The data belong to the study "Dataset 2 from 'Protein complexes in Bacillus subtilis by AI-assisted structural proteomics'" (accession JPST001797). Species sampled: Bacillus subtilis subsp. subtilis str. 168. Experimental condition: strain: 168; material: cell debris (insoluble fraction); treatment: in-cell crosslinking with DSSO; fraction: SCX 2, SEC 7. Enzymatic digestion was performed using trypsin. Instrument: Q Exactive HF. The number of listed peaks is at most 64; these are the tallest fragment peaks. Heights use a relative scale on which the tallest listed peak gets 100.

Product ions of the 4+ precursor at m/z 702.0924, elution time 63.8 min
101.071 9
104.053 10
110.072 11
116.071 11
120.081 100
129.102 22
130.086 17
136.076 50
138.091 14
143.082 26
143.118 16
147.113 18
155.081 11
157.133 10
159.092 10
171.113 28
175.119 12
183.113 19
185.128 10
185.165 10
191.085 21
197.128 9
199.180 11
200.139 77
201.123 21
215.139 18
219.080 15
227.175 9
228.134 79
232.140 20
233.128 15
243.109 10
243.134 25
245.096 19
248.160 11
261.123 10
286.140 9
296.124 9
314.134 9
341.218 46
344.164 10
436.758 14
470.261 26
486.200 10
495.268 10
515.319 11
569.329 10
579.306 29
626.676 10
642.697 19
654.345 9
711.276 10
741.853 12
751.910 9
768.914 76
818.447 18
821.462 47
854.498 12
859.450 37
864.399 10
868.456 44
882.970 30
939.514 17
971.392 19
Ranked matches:
#1 SMSGYNAPYVPGWDTHGLPIETALTK | probable
Modifications: none
Elemental formula: C127H189N31O39S
Intensity explained: 27%
Bond coverage: 7 of 25
Source protein: Isoleucine--tRNA ligase (ileS, Q45477)
Residues: 82-107
Taxon: Bacillus subtilis
Measured neutral mass: 2804.340 Da
Order taken from the database: S1-M2, S3-A7, P8-Y9, P11-L18, P19-L24
Fragment ions: imm M = 104.053; imm H = 110.072; y2-NH3^2+ = 116.071; y1-H2O = 129.102; y1-NH3 = 130.086; imm Y = 136.076; y1 = 147.113; imm W = 159.092; a2 = 191.085; b2 = 219.080; y2 = 248.160; y8^2+ = 436.758; y5-H2O = 515.319; y16^3+ = 579.306; b7 = 711.276; y8-H2O = 854.498; y16-H2O^2+ = 859.450; y16^2+ = 868.456; b9 = 971.392